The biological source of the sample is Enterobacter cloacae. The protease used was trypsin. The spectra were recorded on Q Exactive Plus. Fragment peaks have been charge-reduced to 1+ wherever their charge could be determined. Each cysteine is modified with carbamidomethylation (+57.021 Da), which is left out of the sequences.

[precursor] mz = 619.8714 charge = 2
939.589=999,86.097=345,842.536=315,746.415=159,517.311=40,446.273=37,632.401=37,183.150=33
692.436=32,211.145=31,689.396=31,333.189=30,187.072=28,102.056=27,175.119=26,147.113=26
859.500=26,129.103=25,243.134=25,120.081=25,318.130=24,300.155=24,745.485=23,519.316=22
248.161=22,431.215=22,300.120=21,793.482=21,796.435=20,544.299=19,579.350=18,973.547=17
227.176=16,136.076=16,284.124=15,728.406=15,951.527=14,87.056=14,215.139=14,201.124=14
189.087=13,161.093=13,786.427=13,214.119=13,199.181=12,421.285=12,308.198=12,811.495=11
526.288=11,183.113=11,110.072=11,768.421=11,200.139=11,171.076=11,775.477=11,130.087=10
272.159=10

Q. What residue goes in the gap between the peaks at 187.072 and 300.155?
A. Between the peaks lies a gap of 113.083, matching leucine or isoleucine (L/I), for which the residue mass is 113.084.

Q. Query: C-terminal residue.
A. Lysine (K)

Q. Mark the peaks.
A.
147.113  y1 +K
248.161  y2 +T
519.316  y5 +SAL
632.401  y6 +L
745.485  y7 +L
842.536  y8 +P
939.589  y9 +P
187.072  b2 +AD
300.155  b3 +I
129.103  y1-H2O
130.087  y1-NH3
272.159  a3
183.113  internal LS-H2O
183.150  internal IP-CO
199.181  internal LL-CO
201.124  internal LS
211.145  internal IP
215.139  internal LT
227.176  internal LL
308.198  internal IPP
421.285  internal IPPL
579.350  internal PPLLSA
86.097  Imm-L/I

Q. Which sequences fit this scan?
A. ADIPPLLSALTK
Est. probability: 99%

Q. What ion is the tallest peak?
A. The peak at m/z 939.589 is y9: the last 9 residues (PPLLSALTK), charge 1+.

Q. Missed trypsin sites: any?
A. Missed cleavages: none.

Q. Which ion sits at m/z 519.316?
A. The ion observed at m/z 519.316 is y5. It represents the last 5 residues (SALTK), charge 1+.

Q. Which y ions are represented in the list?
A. y1, y2, y5, y6, y7, y8 and y9.